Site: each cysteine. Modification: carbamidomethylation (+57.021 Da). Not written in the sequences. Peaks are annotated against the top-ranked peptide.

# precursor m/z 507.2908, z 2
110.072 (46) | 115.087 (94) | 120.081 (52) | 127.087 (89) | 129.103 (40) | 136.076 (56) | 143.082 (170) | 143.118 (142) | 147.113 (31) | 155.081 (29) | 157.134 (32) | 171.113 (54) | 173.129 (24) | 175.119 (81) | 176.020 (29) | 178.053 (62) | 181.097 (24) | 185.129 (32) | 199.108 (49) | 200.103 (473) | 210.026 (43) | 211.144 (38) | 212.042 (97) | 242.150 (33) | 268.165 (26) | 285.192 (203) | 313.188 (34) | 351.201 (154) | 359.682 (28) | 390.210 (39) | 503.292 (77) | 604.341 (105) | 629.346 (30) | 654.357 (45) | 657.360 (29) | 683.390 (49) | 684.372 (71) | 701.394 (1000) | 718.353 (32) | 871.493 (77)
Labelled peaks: 175.119 = y1, 390.210 = y3, 503.292 = y4, 604.341 = y5, 701.394 = y6, 351.201 = y6 2+, 871.493 = y8, 143.082 = b2, 200.103 = b3, 313.188 = b4, 683.390 = y6-H2O, 684.372 = y6-NH3, 115.087 = a2, 285.192 = a4, 143.118 = int GL-CO, 171.113 = int GL, 181.097 = int PT-H2O, 199.108 = int PT, 211.144 = int LP, 242.150 = int AGL, 268.165 = int GLP
Potential peptides:
* AAGLPTLTNR, probability 0.99
Monoisotopic mass: 1012.5665 Da; Backbone bonds with an ion: 7 of 9; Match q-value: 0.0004; Precursor neutral mass: 1012.567 Da

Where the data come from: The proteins were cleaved with trypsin. Instrument of acquisition: Q Exactive.